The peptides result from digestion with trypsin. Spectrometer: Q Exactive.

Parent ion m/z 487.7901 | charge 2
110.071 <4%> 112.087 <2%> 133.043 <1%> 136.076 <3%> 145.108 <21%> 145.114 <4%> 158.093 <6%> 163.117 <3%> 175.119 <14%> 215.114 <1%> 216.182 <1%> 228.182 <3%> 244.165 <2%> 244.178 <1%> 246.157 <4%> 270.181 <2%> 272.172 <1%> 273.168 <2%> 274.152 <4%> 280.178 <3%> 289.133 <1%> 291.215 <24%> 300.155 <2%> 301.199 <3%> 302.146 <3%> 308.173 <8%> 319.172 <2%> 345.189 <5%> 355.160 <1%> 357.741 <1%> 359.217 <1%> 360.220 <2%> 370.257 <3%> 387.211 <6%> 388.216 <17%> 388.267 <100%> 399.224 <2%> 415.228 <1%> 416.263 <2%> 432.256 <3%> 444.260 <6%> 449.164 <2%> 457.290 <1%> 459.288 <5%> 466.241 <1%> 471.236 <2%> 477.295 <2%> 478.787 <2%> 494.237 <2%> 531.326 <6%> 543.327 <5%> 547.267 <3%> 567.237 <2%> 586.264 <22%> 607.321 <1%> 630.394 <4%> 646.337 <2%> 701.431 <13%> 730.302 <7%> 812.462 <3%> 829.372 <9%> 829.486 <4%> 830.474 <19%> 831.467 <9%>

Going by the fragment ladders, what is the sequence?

With m/z 487.7901 and charge 2+, the precursor has a neutral mass of 973.566 Da.

y series, C-terminal end first, starting from the mass of water plus a proton (19.018):
y1 175.119: +156.101 = R
y3 319.172: +144.053 = possibly G + S (order not shown)
y4 432.256: +113.084 = L/I
y5 531.326: +99.070 = V
y6 630.394: +99.068 = V
y7 701.431: +71.037 = A
From the last y ion to the intact peptide (MH+): 273.14 = E with the terminal +144.10

b series from the N-terminal end, starting value H+ (1.007):
b1 274.152: +273.145 = E with the terminal +144.10
b2 345.189: +71.037 = A
b3 444.260: +99.071 = V
b4 543.327: +99.067 = V

Reading, N- to C-terminus: [iTRAQ4plex]-EAVVL<gap 144.053>R (unresolved stretches are given as masses). Any L could be I.

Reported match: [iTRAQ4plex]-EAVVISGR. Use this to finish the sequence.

SG weighs 144.053, for the gap of 144.053.
Peptide mass: 973.568 Da (calculated).

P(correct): 0.99
Assigned peaks:
145.11: cleaved tag
175.12: y1
701.43: y7
444.26: b3
531.33: y5
158.09: y1-NH3
543.33: b4
345.19: b2
246.16: a1
274.15: b1
630.39: y6
432.26: y4
302.15: y3-NH3
416.26: a3
319.17: y3
270.18: AVV internal
478.79: prec-H2O(2+)
112.09: imm(R-NH3)
215.11: y2-NH3
415.23: y4-NH3